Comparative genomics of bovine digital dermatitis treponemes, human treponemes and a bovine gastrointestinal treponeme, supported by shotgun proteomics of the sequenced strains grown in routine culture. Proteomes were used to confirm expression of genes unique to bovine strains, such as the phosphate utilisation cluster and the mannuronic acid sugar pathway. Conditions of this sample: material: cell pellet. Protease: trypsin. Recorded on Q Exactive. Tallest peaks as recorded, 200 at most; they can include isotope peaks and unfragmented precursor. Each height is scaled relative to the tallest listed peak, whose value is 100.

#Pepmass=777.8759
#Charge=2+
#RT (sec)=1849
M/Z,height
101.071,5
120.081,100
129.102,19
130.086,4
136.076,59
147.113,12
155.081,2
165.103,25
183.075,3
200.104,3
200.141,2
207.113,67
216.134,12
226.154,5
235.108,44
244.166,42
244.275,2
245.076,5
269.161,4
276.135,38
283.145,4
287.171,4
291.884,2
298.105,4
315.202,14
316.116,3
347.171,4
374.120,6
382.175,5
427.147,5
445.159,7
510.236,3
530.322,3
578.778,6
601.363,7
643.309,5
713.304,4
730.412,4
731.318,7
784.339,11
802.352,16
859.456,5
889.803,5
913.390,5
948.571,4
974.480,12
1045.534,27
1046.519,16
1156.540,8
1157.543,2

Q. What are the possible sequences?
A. {"AYFQADEEASKAPK": "99%"}

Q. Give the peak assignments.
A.
147.113 y_1
244.166 y_2
315.202 y_3
530.322 y_5
601.363 y_6
730.412 y_7
859.456 y_8
974.480 y_9
235.108 b_2
382.175 b_3
510.236 b_4
129.102 y_1-H2O
130.086 y_1-NH3
226.154 y_2-H2O
1156.540 y_11-NH3
578.778 y_11-NH3^2
207.113 a_2
200.104 int QA
200.141 int KA
216.134 int SK
245.076 int DE
269.161 int ASK-H2O
276.135 int FQ
287.171 int ASK
298.105 int ADE-H2O
316.116 int ADE
347.171 int FQA
374.120 int DEE
445.159 int ADEE
101.071 imm Q
120.081 imm F
136.076 imm Y
1157.543 y_11-NH3 13C

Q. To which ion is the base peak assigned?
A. The ion imm F accounts for m/z 120.081: the immonium ion of phenylalanine.

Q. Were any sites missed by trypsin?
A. 1 in total, after K11.